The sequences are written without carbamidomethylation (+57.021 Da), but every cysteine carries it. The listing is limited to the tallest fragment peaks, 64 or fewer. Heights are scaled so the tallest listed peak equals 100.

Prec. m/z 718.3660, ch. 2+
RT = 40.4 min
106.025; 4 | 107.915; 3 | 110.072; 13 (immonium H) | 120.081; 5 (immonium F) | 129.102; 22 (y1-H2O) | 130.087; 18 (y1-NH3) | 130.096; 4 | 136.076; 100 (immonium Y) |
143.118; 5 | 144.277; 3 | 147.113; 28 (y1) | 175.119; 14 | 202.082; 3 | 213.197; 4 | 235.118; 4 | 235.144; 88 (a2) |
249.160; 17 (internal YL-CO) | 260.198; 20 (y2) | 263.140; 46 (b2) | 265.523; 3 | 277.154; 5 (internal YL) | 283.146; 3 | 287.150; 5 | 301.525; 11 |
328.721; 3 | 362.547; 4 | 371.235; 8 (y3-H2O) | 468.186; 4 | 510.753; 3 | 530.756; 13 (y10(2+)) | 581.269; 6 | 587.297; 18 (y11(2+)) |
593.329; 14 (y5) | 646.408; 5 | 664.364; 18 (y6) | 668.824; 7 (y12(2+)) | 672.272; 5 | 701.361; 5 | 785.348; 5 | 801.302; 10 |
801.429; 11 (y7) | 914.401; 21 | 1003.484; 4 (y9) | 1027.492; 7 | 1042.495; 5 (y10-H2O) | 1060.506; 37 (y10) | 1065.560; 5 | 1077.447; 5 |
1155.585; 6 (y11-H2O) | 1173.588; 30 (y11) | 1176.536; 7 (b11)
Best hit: VYLGSDHAGFELK
Est. probability: 0.99
Mods: none; Formula: C66H98N16O20; Calculated mass: 1434.7143 Da; Precursor mass error: +2.2 ppm; Matched intensity: 78%; Protein's organism: Streptomyces peucetius; Precursor neutral mass: 1434.717 Da

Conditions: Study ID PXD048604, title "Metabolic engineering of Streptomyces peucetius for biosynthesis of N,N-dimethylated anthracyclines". The analysed material came from Streptomyces peucetius subsp. caesius. The proteins were cleaved with trypsin. Spectra from Q Exactive HF, fragmentation method HCD.